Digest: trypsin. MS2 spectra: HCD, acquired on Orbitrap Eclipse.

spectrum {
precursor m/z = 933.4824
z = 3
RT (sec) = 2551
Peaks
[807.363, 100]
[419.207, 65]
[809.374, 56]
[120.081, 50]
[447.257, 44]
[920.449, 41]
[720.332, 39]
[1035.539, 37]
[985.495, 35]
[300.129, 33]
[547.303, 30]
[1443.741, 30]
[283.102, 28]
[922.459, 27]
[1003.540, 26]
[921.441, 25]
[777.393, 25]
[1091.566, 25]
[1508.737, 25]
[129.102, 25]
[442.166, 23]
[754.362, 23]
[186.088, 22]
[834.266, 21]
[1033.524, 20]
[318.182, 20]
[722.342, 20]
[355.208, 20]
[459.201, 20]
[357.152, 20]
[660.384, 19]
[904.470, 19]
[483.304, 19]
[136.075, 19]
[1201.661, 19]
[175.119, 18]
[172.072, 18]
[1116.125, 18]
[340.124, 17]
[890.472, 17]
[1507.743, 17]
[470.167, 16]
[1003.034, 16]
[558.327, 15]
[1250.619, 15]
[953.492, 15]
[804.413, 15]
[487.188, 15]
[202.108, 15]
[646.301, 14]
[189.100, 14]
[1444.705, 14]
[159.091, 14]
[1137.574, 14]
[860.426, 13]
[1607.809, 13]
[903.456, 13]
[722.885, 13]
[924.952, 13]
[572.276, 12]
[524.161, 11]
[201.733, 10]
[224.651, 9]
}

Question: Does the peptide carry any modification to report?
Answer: Yes, modified as follows: oxidation on M23.

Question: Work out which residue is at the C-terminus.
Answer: Arginine (R)

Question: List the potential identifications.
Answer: NGQGFILVYSLVNQQSFQDIKPM[Oxidation]R - 99%

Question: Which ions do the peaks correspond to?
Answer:
y3 419.207
imm(F) 120.081
y16^2 985.495
b3 300.129
y4 547.303
y12-CH4SO 1443.741
b3-NH3 283.102
y18^2 1091.566
y12 iso1 1508.737
y12^2 754.362
y8-NH3 1033.524
int GFI 318.182
y3-CH4SO 355.208
b4 357.152
y5 660.384
y4-CH4SO 483.304
imm(Y) 136.075
y1 175.119
b2 172.072
b4-NH3 340.124
y12 1507.743
y16-CH4SO^2 953.492
b5-NH3 487.188
y9 1137.574
y7 903.456

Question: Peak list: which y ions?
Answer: y1, y3, y4, y5, y7, y9, y12, y16 and y18.

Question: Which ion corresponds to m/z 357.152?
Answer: m/z 357.152, ion b4, the first 4 residues (NGQG), charge 1+.